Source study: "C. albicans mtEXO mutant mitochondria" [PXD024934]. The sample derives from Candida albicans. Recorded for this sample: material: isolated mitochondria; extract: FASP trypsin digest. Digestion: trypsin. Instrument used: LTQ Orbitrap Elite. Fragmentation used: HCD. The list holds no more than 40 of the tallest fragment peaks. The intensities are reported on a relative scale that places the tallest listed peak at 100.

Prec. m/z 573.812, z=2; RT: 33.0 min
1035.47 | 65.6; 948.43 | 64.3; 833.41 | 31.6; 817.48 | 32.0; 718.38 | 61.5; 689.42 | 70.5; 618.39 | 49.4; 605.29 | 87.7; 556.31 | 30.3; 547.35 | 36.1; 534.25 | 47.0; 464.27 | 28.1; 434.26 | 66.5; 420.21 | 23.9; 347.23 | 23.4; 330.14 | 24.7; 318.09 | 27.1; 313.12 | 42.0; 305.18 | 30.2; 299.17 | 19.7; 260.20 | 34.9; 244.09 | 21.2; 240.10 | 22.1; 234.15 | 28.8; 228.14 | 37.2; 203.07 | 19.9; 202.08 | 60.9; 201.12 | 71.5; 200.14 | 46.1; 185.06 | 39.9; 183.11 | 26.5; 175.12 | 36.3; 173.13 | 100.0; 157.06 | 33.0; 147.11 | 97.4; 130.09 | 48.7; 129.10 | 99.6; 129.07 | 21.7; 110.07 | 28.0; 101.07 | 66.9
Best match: SNQQAAISSIK (99%)
Formula: C47H83N15O18 | Calculated monoisotopic mass: 1145.6041 Da | Bonds covered: 9 of 10 | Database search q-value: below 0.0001 | Order taken from the database: S1-N2
Ions assigned:
y1 147.11
y2 260.20
y3 347.23
y4 434.26
y5 547.35
y6 618.39
y7 689.42
y8 817.48
b2 202.08
b3 330.14
y1-H2O 129.10
y1-NH3 130.09
y9-H2O++ 464.27
b2-NH3 185.06
b3-NH3 313.12
immonium Q 101.07